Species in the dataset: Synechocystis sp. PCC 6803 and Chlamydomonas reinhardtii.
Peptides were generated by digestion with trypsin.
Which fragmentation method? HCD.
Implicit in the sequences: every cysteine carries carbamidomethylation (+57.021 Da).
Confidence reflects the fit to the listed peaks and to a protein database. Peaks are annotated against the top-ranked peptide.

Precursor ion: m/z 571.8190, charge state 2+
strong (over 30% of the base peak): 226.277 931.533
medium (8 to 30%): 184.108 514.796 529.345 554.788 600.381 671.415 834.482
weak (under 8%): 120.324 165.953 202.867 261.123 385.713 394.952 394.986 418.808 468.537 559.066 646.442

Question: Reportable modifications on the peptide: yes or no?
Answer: None to report.

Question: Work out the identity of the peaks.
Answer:
184.108  a2
261.123  PY internal
514.796  y10(2+)
529.345  y5
600.381  y6
671.415  y7
834.482  y8
931.533  y9

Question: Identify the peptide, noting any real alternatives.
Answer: NPPYAAVALAR - 99%

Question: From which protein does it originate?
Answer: glutamate--tRNA ligase (CHLRE_11g467547v5, A8JF35, Chlamydomonas reinhardtii), residues 11 to 21.

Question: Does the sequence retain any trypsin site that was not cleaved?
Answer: No.

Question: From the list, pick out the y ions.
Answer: y5, y6, y7, y8, y9 and y10.

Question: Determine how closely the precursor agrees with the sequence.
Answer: Expected m/z 571.8195; deviation -0.8 ppm.